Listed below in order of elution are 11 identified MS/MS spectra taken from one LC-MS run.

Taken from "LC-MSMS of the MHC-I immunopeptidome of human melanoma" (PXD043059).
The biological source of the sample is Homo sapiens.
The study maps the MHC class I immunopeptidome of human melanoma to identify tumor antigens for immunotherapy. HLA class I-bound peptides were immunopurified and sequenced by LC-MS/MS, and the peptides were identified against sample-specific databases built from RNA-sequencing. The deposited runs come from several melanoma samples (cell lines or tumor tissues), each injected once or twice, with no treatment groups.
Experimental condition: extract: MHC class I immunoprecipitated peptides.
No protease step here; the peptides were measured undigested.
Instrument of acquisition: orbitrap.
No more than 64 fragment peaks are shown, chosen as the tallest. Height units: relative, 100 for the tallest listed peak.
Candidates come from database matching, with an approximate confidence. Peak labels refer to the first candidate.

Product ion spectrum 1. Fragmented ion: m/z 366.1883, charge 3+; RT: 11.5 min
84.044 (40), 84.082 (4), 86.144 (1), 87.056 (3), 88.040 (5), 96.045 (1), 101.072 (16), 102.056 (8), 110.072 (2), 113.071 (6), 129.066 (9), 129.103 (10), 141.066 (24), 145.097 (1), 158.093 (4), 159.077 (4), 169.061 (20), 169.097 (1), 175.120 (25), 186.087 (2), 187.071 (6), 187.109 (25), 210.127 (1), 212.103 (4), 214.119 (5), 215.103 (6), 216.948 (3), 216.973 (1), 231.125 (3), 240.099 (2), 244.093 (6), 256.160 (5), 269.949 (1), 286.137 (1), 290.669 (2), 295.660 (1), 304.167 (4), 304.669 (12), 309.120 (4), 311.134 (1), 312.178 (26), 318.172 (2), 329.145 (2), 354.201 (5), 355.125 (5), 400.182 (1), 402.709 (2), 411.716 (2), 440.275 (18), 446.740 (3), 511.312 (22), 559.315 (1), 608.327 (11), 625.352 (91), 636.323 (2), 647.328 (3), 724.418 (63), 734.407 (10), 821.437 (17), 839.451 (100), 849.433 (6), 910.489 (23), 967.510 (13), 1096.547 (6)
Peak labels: y1+ = 175.120, y2+ = 312.178, y3+ = 440.275, y4+ = 511.312, y4++ = 256.160, y5+ = 625.352, y6+ = 724.418, y7+ = 839.451, y8+ = 910.489, y8+++ = 304.167, y9+ = 967.510, b2+ = 187.071, y1-NH3+ = 158.093, y5-NH3+ = 608.327, y5-NH3++ = 304.669, y6-NH3++ = 354.201, y7-H2O+ = 821.437, y7-NH3++ = 411.716, y8-H2O++ = 446.740, b2-H2O+ = 169.061, b3-H2O+ = 240.099, b4-H2O+ = 355.125, a1+ = 102.056, a2+ = 159.077, prec+ = 1096.547, internal GA-CO = 101.072, internal GA = 129.066, internal NA = 186.087, internal DV-CO = 187.109, internal VN = 214.119, internal DV = 215.103, internal GAD = 244.093, internal DVN = 329.145, internal ADVN = 400.182, E-H2O immonium = 84.044, K-NH3 immonium = 84.082, N immonium = 87.056, D immonium = 88.040, H immonium = 110.072
Assignment: EGADVNAKHR (0.99)
PTMs: none
Monoisotopic mass: 1095.5421 Da
Stretches of unproven order: none

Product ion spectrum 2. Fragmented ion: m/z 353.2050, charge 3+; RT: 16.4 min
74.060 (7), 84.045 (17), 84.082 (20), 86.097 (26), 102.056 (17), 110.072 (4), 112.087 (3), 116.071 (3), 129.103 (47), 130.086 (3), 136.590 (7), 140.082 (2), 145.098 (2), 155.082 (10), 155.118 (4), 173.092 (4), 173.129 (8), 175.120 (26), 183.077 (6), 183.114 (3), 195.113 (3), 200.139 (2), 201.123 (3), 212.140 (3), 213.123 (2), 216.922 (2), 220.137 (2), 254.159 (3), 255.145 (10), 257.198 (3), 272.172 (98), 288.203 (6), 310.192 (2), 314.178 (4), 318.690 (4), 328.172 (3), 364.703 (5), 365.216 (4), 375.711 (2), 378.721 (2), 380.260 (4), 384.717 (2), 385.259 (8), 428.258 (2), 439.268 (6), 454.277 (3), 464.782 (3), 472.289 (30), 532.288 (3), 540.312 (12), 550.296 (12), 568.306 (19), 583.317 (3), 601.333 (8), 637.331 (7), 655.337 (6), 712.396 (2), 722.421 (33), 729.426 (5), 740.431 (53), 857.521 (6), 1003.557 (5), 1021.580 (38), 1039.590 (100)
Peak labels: y1+ = 175.120, y2+ = 272.172, y2++ = 136.590, y3+ = 385.259, y4+ = 472.289, y5+ = 601.333, y6+ = 729.426, y6++ = 365.216, y7+ = 857.521, y8++ = 464.782, y8+++ = 310.192, y2-H2O+ = 254.159, y2-NH3+ = 255.145, y4-H2O+ = 454.277, y5-H2O+ = 583.317, y6-NH3+ = 712.396, b2-H2O+ = 183.077, b4-H2O+ = 439.268, b4-H2O++ = 220.137, b5-H2O+ = 568.306, b6-H2O+ = 655.337, b6-H2O++ = 328.172, b7-H2O++ = 384.717, a1+ = 102.056, a2+ = 173.092, internal SL-CO = 173.129, internal SL-H2O = 183.114, internal AK = 200.139, internal SL = 201.123, internal KK = 257.198, E-H2O immonium = 84.045, K-NH3 immonium = 84.082, L/I immonium = 86.097, R-NH3 immonium = 112.087
Assignment: EAKKESLPR (0.99)
PTMs: none
Monoisotopic mass: 1056.5928 Da
Stretches of unproven order: none

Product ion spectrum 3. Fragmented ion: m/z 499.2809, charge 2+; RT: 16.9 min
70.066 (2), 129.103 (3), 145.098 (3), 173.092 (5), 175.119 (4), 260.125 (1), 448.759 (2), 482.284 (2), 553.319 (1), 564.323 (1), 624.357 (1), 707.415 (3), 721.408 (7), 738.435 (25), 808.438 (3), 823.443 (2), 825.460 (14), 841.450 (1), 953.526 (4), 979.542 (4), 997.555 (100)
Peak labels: y1+ = 175.119, y7+ = 738.435, y9++ = 448.759, b2+ = 173.092, b3+ = 260.125, b9+ = 823.443, y4-NH3+ = 482.284, y5-NH3+ = 553.319, y6-NH3+ = 624.357, y7-NH3+ = 721.408, y8-NH3+ = 808.438, a2+ = 145.098, prec+ = 997.555, internal PAAPAR = 564.323, P immonium = 70.066
Assignment: TASPAAPARR (0.90)
PTMs: none
Monoisotopic mass: 996.5465 Da
Stretches of unproven order: P4-R9

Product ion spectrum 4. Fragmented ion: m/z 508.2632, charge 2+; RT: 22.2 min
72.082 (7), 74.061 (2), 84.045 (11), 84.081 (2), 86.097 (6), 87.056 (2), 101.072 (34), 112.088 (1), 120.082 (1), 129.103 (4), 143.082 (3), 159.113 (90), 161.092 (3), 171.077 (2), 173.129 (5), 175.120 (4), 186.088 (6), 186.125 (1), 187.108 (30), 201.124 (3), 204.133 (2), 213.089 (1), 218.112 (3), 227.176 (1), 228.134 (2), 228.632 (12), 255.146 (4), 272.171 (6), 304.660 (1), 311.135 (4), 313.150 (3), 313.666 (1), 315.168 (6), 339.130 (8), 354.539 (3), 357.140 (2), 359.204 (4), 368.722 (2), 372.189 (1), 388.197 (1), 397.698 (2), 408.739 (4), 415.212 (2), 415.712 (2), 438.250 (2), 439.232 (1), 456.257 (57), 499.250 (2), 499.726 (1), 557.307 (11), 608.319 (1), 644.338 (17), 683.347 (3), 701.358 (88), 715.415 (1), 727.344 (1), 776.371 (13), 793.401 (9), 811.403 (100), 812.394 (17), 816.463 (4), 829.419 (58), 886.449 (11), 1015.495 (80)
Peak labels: y1+ = 175.120, y2+ = 272.171, y3+ = 359.204, y4+ = 456.257, y5+ = 557.307, y6+ = 644.338, y7+ = 701.358, y8+ = 829.419, y8++ = 415.212, b2+ = 187.108, b3+ = 315.168, b4+ = 372.189, y2-NH3+ = 255.146, y4-H2O+ = 438.250, y4-NH3+ = 439.232, y6-H2O++ = 313.666, y7-H2O+ = 683.347, y8-H2O+ = 811.403, y8-NH3+ = 812.394, a2+ = 159.113, internal QG = 186.088, internal VQ = 228.134, V immonium = 72.082, T immonium = 74.061, Q-NH3 immonium = 84.045, Q immonium = 101.072, R-NH3 immonium = 112.088
Assignment: SVQGSTPSPR (0.99)
PTMs: none
Monoisotopic mass: 1014.5094 Da
Stretches of unproven order: S1-V2

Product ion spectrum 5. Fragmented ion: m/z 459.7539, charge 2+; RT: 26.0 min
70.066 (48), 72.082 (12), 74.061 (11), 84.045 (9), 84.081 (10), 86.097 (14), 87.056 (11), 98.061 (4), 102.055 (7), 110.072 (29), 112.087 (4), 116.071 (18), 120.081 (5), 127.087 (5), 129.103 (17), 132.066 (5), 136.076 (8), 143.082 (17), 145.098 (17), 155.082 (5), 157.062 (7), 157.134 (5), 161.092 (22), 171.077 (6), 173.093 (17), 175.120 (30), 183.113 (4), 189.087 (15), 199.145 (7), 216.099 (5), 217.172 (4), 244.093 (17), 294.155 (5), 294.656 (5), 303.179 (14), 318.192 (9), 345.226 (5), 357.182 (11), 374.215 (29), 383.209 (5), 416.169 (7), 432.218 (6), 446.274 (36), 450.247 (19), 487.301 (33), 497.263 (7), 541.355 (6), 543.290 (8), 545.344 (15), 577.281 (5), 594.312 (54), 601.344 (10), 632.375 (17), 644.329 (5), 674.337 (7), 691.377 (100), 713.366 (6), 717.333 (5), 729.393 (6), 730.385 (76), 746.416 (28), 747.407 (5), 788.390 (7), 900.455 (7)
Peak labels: y1+ = 175.120, y3+ = 345.226, y4+ = 446.274, y5+ = 545.344, y6+ = 632.375, y7+ = 746.416, b2+ = 173.093, y7-NH3+ = 729.393, b2-H2O+ = 155.082, a2+ = 145.098, V immonium = 72.082, T immonium = 74.061, N immonium = 87.056, R-NH3 immonium = 112.087
Assignment: ATNSVTAVR (0.99)
PTMs: none
Monoisotopic mass: 917.4930 Da
Stretches of unproven order: A1-T2, A7-V8

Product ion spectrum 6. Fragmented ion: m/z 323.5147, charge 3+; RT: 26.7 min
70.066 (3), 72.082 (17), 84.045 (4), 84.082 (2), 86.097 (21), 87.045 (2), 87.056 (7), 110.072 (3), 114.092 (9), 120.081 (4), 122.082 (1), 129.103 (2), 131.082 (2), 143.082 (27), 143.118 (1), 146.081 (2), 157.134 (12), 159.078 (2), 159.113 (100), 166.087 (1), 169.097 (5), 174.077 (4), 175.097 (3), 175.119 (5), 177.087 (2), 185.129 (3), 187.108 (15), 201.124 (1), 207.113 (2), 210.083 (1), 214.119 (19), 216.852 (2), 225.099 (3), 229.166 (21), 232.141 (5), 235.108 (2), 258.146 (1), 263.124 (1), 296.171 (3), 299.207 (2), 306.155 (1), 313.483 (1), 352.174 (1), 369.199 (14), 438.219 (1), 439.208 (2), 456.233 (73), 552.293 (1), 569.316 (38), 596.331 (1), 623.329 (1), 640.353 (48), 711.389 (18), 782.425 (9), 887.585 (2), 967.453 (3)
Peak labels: y1+ = 175.119, y2+ = 232.141, y3+ = 369.199, y4+ = 456.233, y5+ = 569.316, y6+ = 640.353, y7+ = 711.389, y8+ = 782.425, b2+ = 187.108, b3+ = 258.146, y3-NH3+ = 352.174, y4-H2O+ = 438.219, y4-NH3+ = 439.208, y5-NH3+ = 552.293, y6-NH3+ = 623.329, b2-H2O+ = 169.097, a2+ = 159.113, internal AA = 143.082, internal AI-CO = 157.134, internal AI = 185.129, internal IS = 201.124, internal AAA = 214.119, internal SH = 225.099, V immonium = 72.082, L/I immonium = 86.097, H immonium = 110.072
Assignment: SVAAAISHGR (0.99)
PTMs: none
Monoisotopic mass: 967.5199 Da
Stretches of unproven order: S1-V2

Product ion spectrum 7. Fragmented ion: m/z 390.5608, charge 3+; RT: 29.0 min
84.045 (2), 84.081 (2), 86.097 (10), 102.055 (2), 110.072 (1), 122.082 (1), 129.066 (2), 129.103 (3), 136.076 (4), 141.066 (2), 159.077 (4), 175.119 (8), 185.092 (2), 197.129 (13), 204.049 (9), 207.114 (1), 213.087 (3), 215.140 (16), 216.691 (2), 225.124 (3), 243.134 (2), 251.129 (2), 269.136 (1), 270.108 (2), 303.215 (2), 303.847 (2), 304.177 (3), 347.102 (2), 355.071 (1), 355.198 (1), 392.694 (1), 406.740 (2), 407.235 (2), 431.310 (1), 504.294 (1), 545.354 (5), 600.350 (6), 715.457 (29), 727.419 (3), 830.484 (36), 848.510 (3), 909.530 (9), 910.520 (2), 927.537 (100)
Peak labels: y1+ = 175.119, y2+ = 303.215, y3+ = 431.310, y4+ = 545.354, y6+ = 715.457, y7+ = 830.484, y8+ = 927.537, b2+ = 243.134, y7-H2O++ = 406.740, y7-NH3++ = 407.235, y8-H2O+ = 909.530, y8-NH3+ = 910.520, b2-H2O+ = 225.124, a1+ = 102.055, a2+ = 215.140, internal PD-CO = 185.092, internal PD = 213.087, internal PDG = 270.108, E-H2O immonium = 84.045, K-NH3 immonium = 84.081, L/I immonium = 86.097
Assignment: ELPDGLNKKR (0.99)
PTMs: none
Monoisotopic mass: 1168.6564 Da
Stretches of unproven order: E1-L2, G5-L6

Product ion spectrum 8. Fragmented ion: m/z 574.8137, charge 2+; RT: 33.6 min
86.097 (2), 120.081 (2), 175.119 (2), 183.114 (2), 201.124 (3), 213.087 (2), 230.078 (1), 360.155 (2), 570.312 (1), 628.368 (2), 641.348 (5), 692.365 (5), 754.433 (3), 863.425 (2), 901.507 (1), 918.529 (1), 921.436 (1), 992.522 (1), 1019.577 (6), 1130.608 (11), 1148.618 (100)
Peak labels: y1+ = 175.119, y7+ = 918.529, y8+ = 1019.577, y4-NH3+ = 570.312, y5-NH3+ = 641.348, y6-NH3+ = 754.433, y7-NH3+ = 901.507, b2-H2O+ = 213.087, b3-H2O+ = 360.155, prec+ = 1148.618, L/I immonium = 86.097, F immonium = 120.081
Assignment: ETFLAQRQR (0.90)
PTMs: none
Monoisotopic mass: 1147.6098 Da
Stretches of unproven order: F3-Q8

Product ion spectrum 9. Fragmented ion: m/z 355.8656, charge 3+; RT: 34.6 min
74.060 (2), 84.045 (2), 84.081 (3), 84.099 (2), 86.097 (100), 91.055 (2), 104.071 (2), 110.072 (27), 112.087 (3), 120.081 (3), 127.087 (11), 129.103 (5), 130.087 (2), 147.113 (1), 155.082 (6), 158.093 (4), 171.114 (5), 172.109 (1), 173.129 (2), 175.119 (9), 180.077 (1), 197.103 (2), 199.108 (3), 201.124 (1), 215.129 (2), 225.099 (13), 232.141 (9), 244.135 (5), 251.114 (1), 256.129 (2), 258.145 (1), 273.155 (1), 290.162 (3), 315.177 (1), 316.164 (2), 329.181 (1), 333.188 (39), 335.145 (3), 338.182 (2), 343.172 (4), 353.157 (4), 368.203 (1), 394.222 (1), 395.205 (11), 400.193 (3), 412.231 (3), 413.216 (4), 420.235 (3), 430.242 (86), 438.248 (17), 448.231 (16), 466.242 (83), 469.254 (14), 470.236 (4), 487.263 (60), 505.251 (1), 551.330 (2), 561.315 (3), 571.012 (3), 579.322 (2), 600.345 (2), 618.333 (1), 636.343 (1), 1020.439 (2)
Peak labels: y1+ = 175.119, y2+ = 232.141, y3+ = 333.188, y4+ = 430.242, y5+ = 487.263, y5++ = 244.135, y6+ = 600.345, b2+ = 225.099, b3+ = 338.182, b4+ = 395.205, b5+ = 466.242, b6+ = 579.322, b6++ = 290.162, b7+ = 636.343, y1-NH3+ = 158.093, y3-H2O+ = 315.177, y3-NH3+ = 316.164, y4-H2O+ = 412.231, y4-NH3+ = 413.216, y5-H2O+ = 469.254, y5-NH3+ = 470.236, b5-H2O+ = 448.231, b6-H2O+ = 561.315, b7-H2O+ = 618.333, a2+ = 197.103, a5+ = 438.248, a6+ = 551.330, internal GP-CO = 127.087, internal GP = 155.082, internal IG = 171.114, internal SI-CO = 173.129, internal PT = 199.108, internal SI = 201.124, internal GPT = 256.129, internal SIG = 258.145, internal SIGA = 329.181, T immonium = 74.060, L/I immonium = 86.097, H immonium = 110.072, R-NH3 immonium = 112.087
Assignment: HSIGALGPTGR (0.99)
PTMs: none
Monoisotopic mass: 1064.5727 Da
Stretches of unproven order: H1-S2

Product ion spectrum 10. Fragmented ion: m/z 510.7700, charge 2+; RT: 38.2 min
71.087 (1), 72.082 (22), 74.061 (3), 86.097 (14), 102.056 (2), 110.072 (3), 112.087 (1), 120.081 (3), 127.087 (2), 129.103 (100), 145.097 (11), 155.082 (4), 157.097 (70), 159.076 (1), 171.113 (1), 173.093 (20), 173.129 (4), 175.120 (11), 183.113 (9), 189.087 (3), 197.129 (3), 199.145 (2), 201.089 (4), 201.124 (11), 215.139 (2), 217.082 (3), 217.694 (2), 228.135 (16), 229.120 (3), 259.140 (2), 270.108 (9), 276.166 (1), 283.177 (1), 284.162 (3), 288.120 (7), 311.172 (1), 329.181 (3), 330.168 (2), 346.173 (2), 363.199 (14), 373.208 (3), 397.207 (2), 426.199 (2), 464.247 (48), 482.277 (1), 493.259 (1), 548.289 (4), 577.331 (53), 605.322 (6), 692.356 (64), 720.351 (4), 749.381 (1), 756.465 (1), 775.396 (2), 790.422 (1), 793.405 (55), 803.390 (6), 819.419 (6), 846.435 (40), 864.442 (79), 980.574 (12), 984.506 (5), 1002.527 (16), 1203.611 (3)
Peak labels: y1+ = 175.120, y2+ = 276.166, y3+ = 363.199, y4+ = 464.247, y5+ = 577.331, y6+ = 692.356, y7+ = 793.405, y7++ = 397.207, y8+ = 864.442, b2+ = 157.097, b3+ = 228.135, b4+ = 329.181, y2-NH3+ = 259.140, y3-NH3+ = 346.173, y7-H2O+ = 775.396, b4-H2O+ = 311.172, b5-H2O+ = 426.199, a2+ = 129.103, internal AT-CO = 145.097, internal AT-H2O = 155.082, internal VA = 171.113, internal AT = 173.093, internal TS = 189.087, internal IT-H2O = 197.129, internal DI-CO = 201.124, internal IT = 215.139, internal TD = 217.082, internal DI = 229.120, internal ATD-H2O = 270.108, internal ATD = 288.120, internal TDI = 330.168, V immonium = 72.082, T immonium = 74.061, L/I immonium = 86.097, R-NH3 immonium = 112.087
Assignment: GVATDITSTR (0.99)
PTMs: none
Monoisotopic mass: 1019.5247 Da
Stretches of unproven order: G1-V2

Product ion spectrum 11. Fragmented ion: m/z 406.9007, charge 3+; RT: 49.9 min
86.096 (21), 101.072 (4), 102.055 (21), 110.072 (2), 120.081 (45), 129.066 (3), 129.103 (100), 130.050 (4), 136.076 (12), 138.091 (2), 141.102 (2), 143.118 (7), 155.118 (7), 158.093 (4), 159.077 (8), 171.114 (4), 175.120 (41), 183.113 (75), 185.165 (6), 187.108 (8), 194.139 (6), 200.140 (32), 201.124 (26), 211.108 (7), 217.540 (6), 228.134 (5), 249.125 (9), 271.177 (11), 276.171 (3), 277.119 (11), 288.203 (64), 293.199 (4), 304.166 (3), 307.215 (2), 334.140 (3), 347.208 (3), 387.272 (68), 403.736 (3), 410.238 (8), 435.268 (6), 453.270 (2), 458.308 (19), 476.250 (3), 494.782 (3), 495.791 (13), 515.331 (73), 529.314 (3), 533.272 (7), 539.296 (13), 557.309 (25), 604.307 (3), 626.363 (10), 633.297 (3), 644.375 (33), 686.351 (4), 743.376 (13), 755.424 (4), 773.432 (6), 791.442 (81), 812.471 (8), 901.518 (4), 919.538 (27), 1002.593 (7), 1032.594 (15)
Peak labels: y1+ = 175.120, y2+ = 288.203, y3+ = 387.272, y3++ = 194.139, y4+ = 458.308, y5+ = 515.331, y6+ = 644.375, y7+ = 791.442, y8+ = 919.538, y9++ = 495.791, y1-NH3+ = 158.093, y2-NH3+ = 271.177, y6-H2O+ = 626.363, y7-H2O+ = 773.432, y8-H2O+ = 901.518, b2-H2O+ = 211.108, b4-H2O+ = 410.238, b5-H2O+ = 557.309, b6-H2O+ = 686.351, b7-H2O+ = 743.376, a1+ = 102.055, a2+ = 201.124, internal GA-CO = 101.072, internal GA = 129.066, internal VA-CO = 143.118, internal VA = 171.114, internal AK = 200.140, internal GAV = 228.134, internal FE-CO = 249.125, internal KF = 276.171, internal FE = 277.119, internal FEG = 334.140, internal AKF = 347.208, internal AKFE = 476.250, L/I immonium = 86.096, F immonium = 120.081
Assignment: EVAKFEGAVIR (0.99)
PTMs: none
Monoisotopic mass: 1217.6768 Da
Stretches of unproven order: E1-V2